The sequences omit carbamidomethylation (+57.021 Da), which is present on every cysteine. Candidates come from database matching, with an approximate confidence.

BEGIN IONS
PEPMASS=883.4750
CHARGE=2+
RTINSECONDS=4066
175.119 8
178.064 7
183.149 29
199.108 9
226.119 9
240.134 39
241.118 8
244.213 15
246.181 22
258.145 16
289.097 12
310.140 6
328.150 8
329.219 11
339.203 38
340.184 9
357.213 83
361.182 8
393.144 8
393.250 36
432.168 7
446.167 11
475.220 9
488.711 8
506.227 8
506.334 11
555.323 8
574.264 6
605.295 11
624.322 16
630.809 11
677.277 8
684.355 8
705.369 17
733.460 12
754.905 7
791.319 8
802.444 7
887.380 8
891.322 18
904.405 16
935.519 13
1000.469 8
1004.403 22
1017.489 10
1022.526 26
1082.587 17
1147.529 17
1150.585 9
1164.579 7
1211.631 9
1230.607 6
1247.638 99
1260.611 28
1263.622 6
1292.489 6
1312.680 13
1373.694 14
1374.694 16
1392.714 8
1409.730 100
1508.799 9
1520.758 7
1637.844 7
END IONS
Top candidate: KEVPTEFSDNLIFVK [confident, 99%]
Mods: none | Calculated monoisotopic mass: 1764.9298 Da | Explained intensity: 60% | Backbone bonds with an ion: 12 of 14 | From protein: Enhancer binding protein-2, putative (EHI_182670, C4LV48) | Location: 128-142 | Measured neutral mass: 1764.935 Da | Order not fixed by the main ion series: S8-D9, V14-K15
Fragment annotation: 1409.73 [y(12)]; 357.21 [b(3)]; 240.13 [b(2)-18]; 339.20 [b(3)-18]; 393.25 [y(3)]; 1260.61 [b(11)]; 246.18 [y(2)]; 1147.53 [b(10)]; 1082.59 [y(9)]; 705.37 [y(12)^2]; 258.15 [b(2)]; 1374.69 [b(12) iso1]; 1373.69 [b(12)]; 935.52 [y(8)]; 1312.68 [y(11)]; 733.46 [y(6)]; 329.22 [a(3)]; 630.81 [b(11)^2]; 506.33 [y(4)]; 1211.63 [y(10)]; 1508.80 [y(13)]; 340.18 [b(3)-17]; 199.11 [internal PT]; 475.22 [internal PTEF]; 684.36 [b(6)]; 328.15 [internal PTE]; 677.28 [internal PTEFSD]; 1392.71 [y(12)-17]; 241.12 [b(2)-17]; 1520.76 [b(13)]; 754.91 [y(13)^2]; 1637.84 [y(14)]; 310.14 [internal PTE-18]; 574.26 [b(10)^2]

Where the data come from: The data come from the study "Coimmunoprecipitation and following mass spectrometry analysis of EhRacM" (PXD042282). The sample was sourced from Entamoeba histolytica HM-1:IMSS. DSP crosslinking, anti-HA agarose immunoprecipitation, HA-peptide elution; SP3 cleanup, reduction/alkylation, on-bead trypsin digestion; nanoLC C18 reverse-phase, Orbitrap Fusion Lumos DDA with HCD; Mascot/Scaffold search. Sample conditions: strain: HM-1:IMSS; material: trophozoites; genotype: empty vector (pEhEx-HA mock); treatment: DSP crosslinking; medium: BIS medium; extract: anti-HA co-immunoprecipitation eluate. Digest: trypsin. The mass spectrometer was Orbitrap Fusion Lumos.